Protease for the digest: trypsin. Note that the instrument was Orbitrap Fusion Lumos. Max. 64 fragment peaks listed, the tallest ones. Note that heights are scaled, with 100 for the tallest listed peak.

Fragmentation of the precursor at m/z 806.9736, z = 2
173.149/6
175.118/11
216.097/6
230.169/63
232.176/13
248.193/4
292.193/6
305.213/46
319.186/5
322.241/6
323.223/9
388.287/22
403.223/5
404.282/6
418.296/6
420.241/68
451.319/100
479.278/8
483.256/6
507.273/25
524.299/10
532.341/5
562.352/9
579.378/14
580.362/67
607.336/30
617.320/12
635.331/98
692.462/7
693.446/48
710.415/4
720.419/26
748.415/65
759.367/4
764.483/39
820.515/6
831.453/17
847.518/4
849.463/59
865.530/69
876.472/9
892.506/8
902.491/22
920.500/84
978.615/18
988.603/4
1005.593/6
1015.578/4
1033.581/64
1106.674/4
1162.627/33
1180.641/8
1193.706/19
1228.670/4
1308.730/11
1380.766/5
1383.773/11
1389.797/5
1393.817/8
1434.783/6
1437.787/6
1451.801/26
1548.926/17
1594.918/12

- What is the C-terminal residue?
  Lysine, symbol K.

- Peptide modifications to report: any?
  Yes, it is modified: a TMTpro tag on the N-terminus and a TMTpro tag on K9.

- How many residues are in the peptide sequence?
  9 amino acid residues.

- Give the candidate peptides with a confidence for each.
  [TMTpro]-DSQITAIEK[TMTpro] - 0.99

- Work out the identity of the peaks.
  451.319 → y_1 +K[TMTpro]
580.362 → y_2 +E
693.446 → y_3 +I
764.483 → y_4 +A
865.530 → y_5 +T
978.615 → y_6 +I
1106.674 → y_7 +Q
1193.706 → y_8 +S
420.241 → b_1 +[TMTpro]-D
507.273 → b_2 +S
635.331 → b_3 +Q
748.415 → b_4 +I
849.463 → b_5 +T
920.500 → b_6 +A
1033.581 → b_7 +I
1162.627 → b_8 +E
562.352 → y_2-H2O
847.518 → y_5-H2O
617.320 → b_3-H2O
831.453 → b_5-H2O
902.491 → b_6-H2O
1015.578 → b_7-H2O
479.278 → a_2
607.336 → a_3
720.419 → a_4
892.506 → a_6
1005.593 → a_7
216.097 → int. SQ
305.213 → intact tag

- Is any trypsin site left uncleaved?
  Zero missed sites.

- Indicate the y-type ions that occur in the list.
  y1, y2, y3, y4, y5, y6, y7 and y8.

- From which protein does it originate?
  RNA polymerase II-associated factor 1 homolog (Paf1, Q8K2T8), residues 173 to 181.